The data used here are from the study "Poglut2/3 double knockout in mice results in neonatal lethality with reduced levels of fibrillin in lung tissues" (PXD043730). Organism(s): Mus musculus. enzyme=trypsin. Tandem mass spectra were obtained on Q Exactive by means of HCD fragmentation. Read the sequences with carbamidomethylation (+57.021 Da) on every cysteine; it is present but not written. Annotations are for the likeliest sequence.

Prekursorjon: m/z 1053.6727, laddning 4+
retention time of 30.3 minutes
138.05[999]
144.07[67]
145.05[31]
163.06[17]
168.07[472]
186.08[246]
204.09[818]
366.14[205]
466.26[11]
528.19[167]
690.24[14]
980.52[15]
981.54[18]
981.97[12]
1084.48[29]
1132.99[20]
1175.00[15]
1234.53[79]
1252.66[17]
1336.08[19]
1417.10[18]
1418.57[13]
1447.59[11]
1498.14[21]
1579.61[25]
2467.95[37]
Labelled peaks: none made
Match: no peptide assigned
Neutral mass: 4210.662 Da